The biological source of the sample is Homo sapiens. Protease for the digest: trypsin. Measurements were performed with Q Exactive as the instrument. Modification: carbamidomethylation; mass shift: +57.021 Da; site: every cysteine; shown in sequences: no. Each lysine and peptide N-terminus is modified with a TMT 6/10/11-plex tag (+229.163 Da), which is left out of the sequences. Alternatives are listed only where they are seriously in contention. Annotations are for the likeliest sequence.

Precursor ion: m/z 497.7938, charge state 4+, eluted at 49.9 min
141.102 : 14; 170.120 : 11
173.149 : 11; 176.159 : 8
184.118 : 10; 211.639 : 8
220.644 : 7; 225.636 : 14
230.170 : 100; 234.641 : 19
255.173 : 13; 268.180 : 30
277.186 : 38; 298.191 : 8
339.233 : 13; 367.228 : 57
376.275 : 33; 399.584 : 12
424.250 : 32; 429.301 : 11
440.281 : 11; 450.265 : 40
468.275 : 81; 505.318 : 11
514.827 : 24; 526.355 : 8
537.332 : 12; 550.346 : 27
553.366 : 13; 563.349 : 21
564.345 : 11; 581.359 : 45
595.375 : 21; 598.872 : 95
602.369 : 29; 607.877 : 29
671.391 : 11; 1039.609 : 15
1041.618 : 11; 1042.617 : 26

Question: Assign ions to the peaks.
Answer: y(1)+ +K = 376.275 | y(2)+ +E = 505.318 | y(3)+ +P = 602.369 | b(1)+ +H = 367.228 | b(1)++ = 184.118 | b(2)+ +T = 468.275 | b(2)++ = 234.641 | b(3)+ +I = 581.359 | y(4)-H3PO4+ = 671.391 | y(5)-H3PO4++ = 514.827 | y(6)-H3PO4++ = 550.346 | y(7)-H3PO4++ = 598.872 | b(2)-H2O+ = 450.265 | b(2)-H2O++ = 225.636 | b(3)-H2O+ = 563.349 | a(1)+ = 339.233 | a(2)+ = 440.281 | a(3)+ = 553.366 | internal-AK = 429.301 | internal-PAK = 526.355 | tag ion = 230.170

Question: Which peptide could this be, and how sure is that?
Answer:
* HTIIPAKS[Phospho]PEK - 99%

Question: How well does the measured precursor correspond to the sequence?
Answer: m/z (calc) = 497.7942; error = -0.8 ppm.

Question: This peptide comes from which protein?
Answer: Myoferlin (MYOF, Q9NZM1), residues 1908 to 1918.